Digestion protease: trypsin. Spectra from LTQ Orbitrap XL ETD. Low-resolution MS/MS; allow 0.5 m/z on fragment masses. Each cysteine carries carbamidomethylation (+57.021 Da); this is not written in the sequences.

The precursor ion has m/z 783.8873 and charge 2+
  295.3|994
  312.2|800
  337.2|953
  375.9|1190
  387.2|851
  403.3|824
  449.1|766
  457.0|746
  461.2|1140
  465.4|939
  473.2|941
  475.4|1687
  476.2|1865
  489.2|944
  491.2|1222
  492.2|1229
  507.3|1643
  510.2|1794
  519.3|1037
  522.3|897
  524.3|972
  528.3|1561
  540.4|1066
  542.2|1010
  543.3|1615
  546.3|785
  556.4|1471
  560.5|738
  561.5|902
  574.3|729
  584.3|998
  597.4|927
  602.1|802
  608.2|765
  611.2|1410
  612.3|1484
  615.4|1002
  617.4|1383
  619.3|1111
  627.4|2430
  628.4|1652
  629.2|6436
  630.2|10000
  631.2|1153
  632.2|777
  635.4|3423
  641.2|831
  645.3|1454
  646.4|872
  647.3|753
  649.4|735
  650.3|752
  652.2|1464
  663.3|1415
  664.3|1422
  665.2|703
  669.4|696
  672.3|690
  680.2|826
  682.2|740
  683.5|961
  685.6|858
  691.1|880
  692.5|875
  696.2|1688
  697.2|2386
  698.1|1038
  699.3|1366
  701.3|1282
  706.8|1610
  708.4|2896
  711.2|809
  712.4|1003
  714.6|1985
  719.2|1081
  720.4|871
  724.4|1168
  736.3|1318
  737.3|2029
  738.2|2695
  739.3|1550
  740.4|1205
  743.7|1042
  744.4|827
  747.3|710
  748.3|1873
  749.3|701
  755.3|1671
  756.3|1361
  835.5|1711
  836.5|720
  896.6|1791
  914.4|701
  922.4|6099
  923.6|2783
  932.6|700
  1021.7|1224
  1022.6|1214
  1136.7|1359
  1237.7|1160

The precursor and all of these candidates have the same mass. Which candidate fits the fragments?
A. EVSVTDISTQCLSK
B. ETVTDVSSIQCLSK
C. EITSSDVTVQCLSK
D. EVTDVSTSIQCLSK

Selected: B, ETVTDVSSIQCLSK.

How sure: 0.99
Peak annotations:
* 312.2 = b(3)-H2O
* 403.3 = a(4)
* 507.3 = y(4)
* 528.3 = b(5)-H2O
* 546.3 = b(5)
* 617.4 = a(6) or y(5)-H2O
* 627.4 = b(6)-H2O
* 635.4 = y(5)
* 645.3 = b(6)
* 748.3 = y(6)
* 749.3 = y(6) 13C
* 835.5 = y(7)
* 836.5 = y(7) 13C
* 914.4 = b(9)-H2O
* 922.4 = y(8)
* 923.6 = y(8) 13C
* 932.6 = b(9)
* 1021.7 = y(9)
* 1136.7 = y(10)
* 1237.7 = y(11)